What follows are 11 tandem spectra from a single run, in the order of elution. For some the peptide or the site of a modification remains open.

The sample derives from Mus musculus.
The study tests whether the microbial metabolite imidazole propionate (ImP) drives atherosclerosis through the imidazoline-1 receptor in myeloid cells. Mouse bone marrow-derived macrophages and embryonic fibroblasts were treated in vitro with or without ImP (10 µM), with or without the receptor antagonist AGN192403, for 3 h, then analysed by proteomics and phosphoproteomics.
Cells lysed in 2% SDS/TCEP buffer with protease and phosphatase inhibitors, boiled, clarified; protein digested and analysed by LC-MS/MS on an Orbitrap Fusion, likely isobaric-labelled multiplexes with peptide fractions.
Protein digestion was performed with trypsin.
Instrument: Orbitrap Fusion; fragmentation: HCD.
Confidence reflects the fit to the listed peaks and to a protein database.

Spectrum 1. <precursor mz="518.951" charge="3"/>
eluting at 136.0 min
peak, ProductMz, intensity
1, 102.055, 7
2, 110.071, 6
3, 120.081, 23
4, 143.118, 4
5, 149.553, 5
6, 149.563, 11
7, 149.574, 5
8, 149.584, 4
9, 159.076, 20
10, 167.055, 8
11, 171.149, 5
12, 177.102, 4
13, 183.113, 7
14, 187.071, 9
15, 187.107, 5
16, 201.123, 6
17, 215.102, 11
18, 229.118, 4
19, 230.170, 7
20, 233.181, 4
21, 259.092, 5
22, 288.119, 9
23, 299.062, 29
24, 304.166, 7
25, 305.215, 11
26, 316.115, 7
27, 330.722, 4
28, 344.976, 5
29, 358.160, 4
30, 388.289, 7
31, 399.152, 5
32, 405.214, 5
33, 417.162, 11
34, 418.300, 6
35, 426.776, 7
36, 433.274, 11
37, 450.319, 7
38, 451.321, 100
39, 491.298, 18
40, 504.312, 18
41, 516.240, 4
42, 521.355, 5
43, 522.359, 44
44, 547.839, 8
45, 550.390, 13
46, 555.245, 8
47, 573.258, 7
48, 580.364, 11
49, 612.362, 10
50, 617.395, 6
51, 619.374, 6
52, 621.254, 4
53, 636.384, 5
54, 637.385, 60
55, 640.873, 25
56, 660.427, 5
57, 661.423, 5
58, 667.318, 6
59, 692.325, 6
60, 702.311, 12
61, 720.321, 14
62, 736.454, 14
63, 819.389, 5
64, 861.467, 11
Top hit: TGEEVGFVVDAK[+304.2071]
Match probability: 99%
Peak annotations: {"y1": 451.321, "y2": 522.359, "y3": 637.385, "y4": 736.454, "b2": 159.076, "b3": 288.119, "b4": 417.162, "b6": 573.258, "b7": 720.321, "b8": 819.389, "y3-H2O": 619.374, "b4-H2O": 399.152, "b6-H2O": 555.245, "b7-H2O": 702.311, "a7": 692.325, "internal GE": 187.071, "internal VD-CO": 187.107, "internal EV-CO": 201.123, "internal VD": 215.102, "internal EV": 229.118, "internal EE": 259.092, "internal VGF": 304.166, "internal GEE": 316.115, "internal EEV": 358.160, "E immonium": 102.055, "F immonium": 120.081, "cleaved tag": 305.215}

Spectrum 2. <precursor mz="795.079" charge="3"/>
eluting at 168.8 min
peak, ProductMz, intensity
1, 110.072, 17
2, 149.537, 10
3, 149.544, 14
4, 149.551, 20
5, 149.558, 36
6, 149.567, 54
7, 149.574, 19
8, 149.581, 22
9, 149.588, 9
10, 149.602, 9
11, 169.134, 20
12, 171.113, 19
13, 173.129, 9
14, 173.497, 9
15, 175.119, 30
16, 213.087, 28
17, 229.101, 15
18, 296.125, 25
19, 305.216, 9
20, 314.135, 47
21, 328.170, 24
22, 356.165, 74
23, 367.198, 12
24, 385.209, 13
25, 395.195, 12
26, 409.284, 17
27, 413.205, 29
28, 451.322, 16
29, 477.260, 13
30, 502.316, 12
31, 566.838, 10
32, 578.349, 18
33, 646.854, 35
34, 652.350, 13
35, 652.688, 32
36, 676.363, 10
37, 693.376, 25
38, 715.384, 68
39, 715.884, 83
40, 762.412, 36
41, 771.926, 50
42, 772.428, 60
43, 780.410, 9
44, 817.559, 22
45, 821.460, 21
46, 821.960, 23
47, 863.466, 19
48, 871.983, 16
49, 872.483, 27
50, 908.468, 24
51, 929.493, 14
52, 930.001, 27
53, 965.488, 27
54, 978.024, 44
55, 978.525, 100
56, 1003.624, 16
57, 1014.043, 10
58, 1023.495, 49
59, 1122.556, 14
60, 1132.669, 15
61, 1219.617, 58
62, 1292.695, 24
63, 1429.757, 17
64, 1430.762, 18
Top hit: [+304.2071]-SSVDSQGPTPVC[+57.0215]TPTFLER with an M+1 precursor
Match probability: 90%
Peak annotations: {"y1": 175.119, "y6": 762.412, "y7": 863.466, "y8": 1023.495, "y9": 1122.556, "y10": 1219.617, "b3": 578.349, "b4": 693.376, "b5": 780.410, "b6": 908.468, "b7": 965.488, "cleaved tag": 305.216}

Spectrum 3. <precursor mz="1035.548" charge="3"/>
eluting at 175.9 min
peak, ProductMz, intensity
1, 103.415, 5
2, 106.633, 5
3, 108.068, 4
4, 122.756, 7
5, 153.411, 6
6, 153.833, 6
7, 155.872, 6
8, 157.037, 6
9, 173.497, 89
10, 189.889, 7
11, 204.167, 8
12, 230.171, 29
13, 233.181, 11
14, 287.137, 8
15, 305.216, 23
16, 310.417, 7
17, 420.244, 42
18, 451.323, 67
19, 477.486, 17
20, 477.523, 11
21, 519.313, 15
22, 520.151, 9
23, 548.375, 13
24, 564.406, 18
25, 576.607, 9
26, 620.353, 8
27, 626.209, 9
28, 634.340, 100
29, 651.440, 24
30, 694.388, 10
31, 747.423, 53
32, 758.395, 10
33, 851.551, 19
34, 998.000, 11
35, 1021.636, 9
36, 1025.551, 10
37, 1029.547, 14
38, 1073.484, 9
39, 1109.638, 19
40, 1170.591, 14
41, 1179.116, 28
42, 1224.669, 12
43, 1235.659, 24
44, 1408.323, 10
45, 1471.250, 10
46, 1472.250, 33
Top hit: [+304.2071]-DVDLPAENC[+57.0215]EK[+304.2071]DEESLSLK[+304.2071] with an M+1 precursor
Match probability: 99%
Peak annotations: {"y1": 451.323, "y2": 564.406, "y3": 651.440, "y5": 851.551, "y7": 1109.638, "y8": 1224.669, "y15^2": 1179.116, "y16^2": 1235.659, "b1": 420.244, "b2": 519.313, "b3": 634.340, "b4": 747.423, "b12^2": 998.000, "y15-NH3^2": 1170.591, "prec-NH3^3": 1029.547, "cleaved tag": 305.216}

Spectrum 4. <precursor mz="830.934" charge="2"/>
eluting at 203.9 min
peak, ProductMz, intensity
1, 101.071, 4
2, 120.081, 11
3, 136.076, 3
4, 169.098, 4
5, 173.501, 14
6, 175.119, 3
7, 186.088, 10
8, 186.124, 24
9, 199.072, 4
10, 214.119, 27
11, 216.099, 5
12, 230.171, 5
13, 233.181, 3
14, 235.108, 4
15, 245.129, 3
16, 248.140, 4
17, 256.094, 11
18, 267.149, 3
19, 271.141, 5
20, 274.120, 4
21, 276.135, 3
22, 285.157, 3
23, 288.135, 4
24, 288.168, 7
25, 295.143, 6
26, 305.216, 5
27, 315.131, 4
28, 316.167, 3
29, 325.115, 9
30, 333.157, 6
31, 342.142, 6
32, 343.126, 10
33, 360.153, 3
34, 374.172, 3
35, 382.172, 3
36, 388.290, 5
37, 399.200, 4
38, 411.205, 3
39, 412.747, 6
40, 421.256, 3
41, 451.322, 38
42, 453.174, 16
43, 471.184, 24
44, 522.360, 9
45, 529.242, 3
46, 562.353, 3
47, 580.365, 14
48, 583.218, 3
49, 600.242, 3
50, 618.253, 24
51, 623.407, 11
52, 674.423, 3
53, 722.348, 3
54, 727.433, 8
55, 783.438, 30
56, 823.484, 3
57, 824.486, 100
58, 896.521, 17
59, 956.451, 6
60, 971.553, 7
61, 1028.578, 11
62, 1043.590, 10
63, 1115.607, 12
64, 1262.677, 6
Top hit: NVGQFSGFPFEK[+304.2071]
Match probability: 99%
Peak annotations: {"y1": 451.322, "y2": 580.365, "y3": 727.433, "y4": 824.486, "y5": 971.553, "y6": 1028.578, "y7": 1115.607, "y8": 1262.677, "b2": 214.119, "b3": 271.141, "b4": 399.200, "y2-H2O": 562.353, "b4-NH3": 382.172, "b5-NH3": 529.242, "a2": 186.124, "internal GQ": 186.088, "internal FS": 235.108, "internal FP": 245.129, "internal QF-CO": 248.140, "internal QF": 276.135, "internal VGQ": 285.157, "internal GQF": 333.157, "internal PFE": 374.172, "Q immonium": 101.071, "F immonium": 120.081, "cleaved tag": 305.216}

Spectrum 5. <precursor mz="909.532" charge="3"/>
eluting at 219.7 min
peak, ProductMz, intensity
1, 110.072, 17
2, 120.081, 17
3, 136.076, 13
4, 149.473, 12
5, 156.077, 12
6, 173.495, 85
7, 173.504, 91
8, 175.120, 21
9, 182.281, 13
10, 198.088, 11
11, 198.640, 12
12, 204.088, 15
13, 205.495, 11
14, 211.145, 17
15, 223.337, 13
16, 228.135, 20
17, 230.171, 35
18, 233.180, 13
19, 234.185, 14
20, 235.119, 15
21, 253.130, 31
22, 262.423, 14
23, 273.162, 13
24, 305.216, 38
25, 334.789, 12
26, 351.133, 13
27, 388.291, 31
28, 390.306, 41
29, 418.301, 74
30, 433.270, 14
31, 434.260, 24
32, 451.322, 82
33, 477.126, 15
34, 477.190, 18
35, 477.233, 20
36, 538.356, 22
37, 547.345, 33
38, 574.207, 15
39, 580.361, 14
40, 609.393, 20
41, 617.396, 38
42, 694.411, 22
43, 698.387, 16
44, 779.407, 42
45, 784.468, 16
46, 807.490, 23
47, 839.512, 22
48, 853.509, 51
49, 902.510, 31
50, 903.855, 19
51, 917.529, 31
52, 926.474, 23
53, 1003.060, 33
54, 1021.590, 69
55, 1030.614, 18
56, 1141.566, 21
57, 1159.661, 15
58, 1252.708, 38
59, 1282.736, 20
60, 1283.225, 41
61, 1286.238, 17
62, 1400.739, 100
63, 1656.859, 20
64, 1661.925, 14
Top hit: [+304.2071]-ELIEQLQ[+0.9840]NK[+304.2071]PSDLGTK[+304.2071]
Match probability: 98%
Peak annotations: {"y1": 451.322, "y3": 609.393, "y7": 1021.590, "y9^2": 784.468, "b1": 434.260, "b2": 547.345, "b5": 917.529, "b6": 1030.614, "b7": 1159.661, "b9^2": 853.509, "b12^2": 1003.060, "prec-NH3^3": 903.855, "internal K[+304.2071]PS": 617.396, "cleaved tag": 305.216}

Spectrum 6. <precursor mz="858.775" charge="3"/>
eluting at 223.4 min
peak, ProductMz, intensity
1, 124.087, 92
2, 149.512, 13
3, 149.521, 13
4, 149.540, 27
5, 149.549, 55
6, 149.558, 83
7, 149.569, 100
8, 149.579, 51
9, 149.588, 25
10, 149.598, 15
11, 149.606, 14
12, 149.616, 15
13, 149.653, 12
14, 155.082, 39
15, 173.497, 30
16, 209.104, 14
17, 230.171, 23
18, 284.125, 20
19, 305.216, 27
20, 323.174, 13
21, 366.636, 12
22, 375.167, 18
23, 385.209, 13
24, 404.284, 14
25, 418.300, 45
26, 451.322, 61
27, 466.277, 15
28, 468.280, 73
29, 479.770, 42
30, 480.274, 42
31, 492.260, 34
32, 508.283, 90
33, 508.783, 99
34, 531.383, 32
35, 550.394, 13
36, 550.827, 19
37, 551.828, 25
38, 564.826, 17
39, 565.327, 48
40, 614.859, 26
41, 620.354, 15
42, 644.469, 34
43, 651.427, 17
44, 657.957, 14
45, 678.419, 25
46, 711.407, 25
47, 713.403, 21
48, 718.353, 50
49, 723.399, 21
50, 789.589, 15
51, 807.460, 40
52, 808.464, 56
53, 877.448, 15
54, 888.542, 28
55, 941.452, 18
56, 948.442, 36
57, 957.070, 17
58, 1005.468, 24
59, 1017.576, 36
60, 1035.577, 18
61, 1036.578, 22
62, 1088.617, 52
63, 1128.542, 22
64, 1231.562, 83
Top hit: [+304.2071]-ILLEDEAPGVPGETEPEPGYR with an M+2 precursor
Match probability: 99%
Peak annotations: {"y4": 492.260, "y6": 718.353, "y8": 948.442, "y11": 1231.562, "b1": 418.300, "b2": 531.383, "b3": 644.469, "b5": 888.542, "b6": 1017.576, "b7": 1088.617, "internal PGE": 284.125, "cleaved tag": 305.216}

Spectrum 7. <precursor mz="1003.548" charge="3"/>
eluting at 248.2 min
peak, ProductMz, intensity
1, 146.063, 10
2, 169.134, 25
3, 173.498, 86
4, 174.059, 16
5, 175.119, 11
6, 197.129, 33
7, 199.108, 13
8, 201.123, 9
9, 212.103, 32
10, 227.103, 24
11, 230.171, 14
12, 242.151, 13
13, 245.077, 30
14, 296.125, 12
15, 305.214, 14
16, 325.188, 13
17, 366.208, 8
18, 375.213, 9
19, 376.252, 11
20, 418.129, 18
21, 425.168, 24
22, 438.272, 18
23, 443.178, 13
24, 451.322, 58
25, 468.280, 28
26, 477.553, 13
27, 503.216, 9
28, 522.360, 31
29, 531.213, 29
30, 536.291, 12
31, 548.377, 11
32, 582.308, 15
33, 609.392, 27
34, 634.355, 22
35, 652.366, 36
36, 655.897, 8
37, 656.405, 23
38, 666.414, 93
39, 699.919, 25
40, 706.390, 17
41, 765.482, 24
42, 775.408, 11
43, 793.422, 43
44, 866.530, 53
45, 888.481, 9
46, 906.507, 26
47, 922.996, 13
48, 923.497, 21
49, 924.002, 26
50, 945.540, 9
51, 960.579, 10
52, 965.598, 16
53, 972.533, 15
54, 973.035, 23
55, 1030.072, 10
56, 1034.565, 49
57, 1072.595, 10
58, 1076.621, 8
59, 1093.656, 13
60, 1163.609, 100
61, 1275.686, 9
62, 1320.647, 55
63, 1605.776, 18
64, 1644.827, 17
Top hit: [+304.2071]-AC[+57.0215]LGSLQEPESEPVIQVTVGSAK[+304.2071] with an M+1 precursor
Match probability: 99%
Peak annotations: {"y1": 451.322, "y2": 522.360, "y3": 609.392, "y4": 666.414, "y5": 765.482, "y6": 866.530, "y7": 965.598, "y8": 1093.656, "b1": 376.252, "b4": 706.390, "b5": 793.422, "b6": 906.507, "b7": 1034.565, "b8": 1163.609, "b12": 1605.776, "y8-NH3": 1076.621, "b5-H2O": 775.408, "internal PV-CO": 169.134, "internal PV": 197.129, "internal EP-CO": 199.108, "internal SL": 201.123, "internal EP": 227.103, "internal LQ": 242.151, "internal PVIQ": 438.272, "internal EPES": 443.178, "cleaved tag": 305.214}

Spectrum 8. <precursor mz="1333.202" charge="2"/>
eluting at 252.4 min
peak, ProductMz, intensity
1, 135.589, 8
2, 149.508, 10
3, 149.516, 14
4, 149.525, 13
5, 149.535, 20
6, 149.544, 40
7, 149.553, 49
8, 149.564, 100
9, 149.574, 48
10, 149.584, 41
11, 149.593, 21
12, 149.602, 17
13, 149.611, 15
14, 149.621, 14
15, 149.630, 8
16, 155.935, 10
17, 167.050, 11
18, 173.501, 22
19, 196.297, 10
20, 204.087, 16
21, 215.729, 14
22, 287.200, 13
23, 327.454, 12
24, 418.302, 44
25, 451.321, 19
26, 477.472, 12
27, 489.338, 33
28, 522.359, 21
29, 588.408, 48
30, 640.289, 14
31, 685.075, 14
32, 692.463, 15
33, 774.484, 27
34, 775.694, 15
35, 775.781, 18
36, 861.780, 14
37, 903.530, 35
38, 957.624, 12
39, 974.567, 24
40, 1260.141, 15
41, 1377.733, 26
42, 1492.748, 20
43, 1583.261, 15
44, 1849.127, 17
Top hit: [+304.2071]-LAVWEAAQN[+0.9840]GTDEGPEGLAK[+304.2071]
Match probability: 90%
Peak annotations: {"y1": 451.321, "y2": 522.359, "y4": 692.463, "y11": 1377.733, "y12": 1492.748, "b1": 418.302, "b2": 489.338, "b3": 588.408, "b4": 774.484, "b5": 903.530, "b6": 974.567}

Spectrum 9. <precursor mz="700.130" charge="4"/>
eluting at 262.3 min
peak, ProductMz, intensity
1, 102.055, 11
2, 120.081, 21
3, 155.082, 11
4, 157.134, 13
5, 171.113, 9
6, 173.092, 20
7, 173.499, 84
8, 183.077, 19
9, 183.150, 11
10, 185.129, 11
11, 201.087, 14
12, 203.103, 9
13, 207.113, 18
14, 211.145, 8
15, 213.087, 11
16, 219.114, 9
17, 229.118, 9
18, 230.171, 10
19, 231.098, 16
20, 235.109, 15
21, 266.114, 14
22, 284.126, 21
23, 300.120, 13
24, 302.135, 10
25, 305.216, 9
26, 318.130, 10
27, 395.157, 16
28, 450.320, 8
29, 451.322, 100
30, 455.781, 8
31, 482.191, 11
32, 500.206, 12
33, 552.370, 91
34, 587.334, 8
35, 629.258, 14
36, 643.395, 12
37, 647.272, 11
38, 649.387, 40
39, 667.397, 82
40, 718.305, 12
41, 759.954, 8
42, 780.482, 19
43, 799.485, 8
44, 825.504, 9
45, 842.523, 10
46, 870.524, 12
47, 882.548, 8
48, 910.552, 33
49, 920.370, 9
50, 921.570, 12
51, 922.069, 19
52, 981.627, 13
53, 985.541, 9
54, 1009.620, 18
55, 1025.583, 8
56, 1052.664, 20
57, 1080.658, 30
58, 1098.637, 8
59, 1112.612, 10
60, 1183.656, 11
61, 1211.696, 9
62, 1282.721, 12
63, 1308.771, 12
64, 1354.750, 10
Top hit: EATESFASDPILYRPVAVALDTK[+304.2071]
Match probability: 90%
Peak annotations: {"y1": 451.322, "y2": 552.370, "y3": 667.397, "y4": 780.482, "y12^2": 825.504, "b2": 201.087, "b3": 302.135, "y3-H2O": 649.387, "y11-H2O^2": 759.954, "y14-H2O^2": 921.570, "b2-H2O": 183.077, "b3-H2O": 284.126, "b5-H2O": 500.206, "b6-H2O": 647.272, "b7-H2O": 718.305, "b9-H2O": 920.370, "a1": 102.055, "a2": 173.092, "internal AL-CO": 157.134, "internal VA": 171.113, "internal PI-CO": 183.150, "internal AL": 185.129, "internal TE-CO": 203.103, "internal SF-CO": 207.113, "internal PI": 211.145, "internal DP": 213.087, "internal FA": 219.114, "internal LD": 229.118, "internal TE": 231.098, "internal SF": 235.109, "internal SDP": 300.120, "internal TES": 318.130, "internal PILYR": 643.395, "F immonium": 120.081, "cleaved tag": 305.216, "y14-H2O^2+i": 922.069}

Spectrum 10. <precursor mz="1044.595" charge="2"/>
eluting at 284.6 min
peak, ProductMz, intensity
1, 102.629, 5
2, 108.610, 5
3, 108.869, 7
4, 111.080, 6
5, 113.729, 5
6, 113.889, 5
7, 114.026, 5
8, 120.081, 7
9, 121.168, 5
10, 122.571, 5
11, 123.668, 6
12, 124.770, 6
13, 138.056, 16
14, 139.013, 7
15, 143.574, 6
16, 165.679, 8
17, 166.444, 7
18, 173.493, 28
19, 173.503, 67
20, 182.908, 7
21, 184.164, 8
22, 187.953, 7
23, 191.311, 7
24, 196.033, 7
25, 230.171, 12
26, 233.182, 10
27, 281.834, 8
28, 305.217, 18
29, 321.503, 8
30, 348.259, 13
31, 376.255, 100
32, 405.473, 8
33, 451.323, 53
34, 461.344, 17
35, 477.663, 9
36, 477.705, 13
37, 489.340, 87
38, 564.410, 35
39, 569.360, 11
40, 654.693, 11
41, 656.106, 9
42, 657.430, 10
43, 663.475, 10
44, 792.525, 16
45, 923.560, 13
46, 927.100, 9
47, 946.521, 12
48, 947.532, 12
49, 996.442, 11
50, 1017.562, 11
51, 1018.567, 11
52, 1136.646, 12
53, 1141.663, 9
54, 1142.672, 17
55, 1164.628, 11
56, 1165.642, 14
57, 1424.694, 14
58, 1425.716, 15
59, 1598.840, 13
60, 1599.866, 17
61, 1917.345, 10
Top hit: [+304.2071]-ALPASSDAFMEVLK[+304.2071] with an M+1 precursor
Match probability: 99%
Peak annotations: {"y1": 451.323, "y2": 564.410, "y3": 663.475, "y4": 792.525, "y5": 923.560, "y7": 1141.663, "y12": 1598.840, "b1": 376.255, "b2": 489.340, "b4": 657.430, "b7": 946.521, "b8": 1017.562, "b9": 1164.628, "b11": 1424.694, "a1": 348.259, "a2": 461.344, "F immonium": 120.081, "cleaved tag": 305.217, "b7+i": 947.532, "b8+i": 1018.567, "y7+i": 1142.672}

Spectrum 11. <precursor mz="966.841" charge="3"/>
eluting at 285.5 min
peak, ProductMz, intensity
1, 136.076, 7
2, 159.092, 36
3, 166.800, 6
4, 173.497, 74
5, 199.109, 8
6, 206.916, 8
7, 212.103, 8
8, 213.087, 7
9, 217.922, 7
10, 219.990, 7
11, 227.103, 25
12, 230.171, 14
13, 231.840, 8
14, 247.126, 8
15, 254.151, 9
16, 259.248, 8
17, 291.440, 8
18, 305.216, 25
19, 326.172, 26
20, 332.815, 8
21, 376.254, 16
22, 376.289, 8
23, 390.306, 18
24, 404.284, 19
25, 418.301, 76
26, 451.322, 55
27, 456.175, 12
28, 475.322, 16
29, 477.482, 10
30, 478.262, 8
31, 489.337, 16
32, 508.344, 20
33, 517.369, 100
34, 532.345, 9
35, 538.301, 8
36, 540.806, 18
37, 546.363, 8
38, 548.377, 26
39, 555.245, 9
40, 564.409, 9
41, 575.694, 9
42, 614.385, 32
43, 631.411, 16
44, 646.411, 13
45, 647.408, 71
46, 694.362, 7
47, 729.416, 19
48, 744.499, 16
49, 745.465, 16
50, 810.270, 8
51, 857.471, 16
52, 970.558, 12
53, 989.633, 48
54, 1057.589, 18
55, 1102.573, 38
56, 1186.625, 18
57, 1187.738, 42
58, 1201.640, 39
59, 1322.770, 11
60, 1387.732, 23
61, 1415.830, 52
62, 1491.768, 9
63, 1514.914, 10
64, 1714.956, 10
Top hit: [+304.2071]-ALGTPNN[+0.9840]EVWPEVESLQDYK[+304.2071]
Match probability: 55%
Other candidates: [+304.2071]-ALGTPN[+0.9840]NEVWPEVESLQDYK[+304.2071] (40%)
Peak annotations for the leading candidate: {"y1": 451.322, "y2": 614.385, "y3": 729.416, "y4": 857.471, "y5": 970.558, "y6": 1057.589, "y7": 1186.625, "b1": 376.254, "b2": 489.337, "b3": 546.363, "b4": 647.408, "b8": 1102.573, "b9": 1201.640, "b10": 1387.732, "internal PEV": 326.172, "internal PNN[+0.9840]E": 456.175, "internal PNN[+0.9840]EV": 555.245, "Y immonium": 136.076, "W immonium": 159.092, "cleaved tag": 305.216}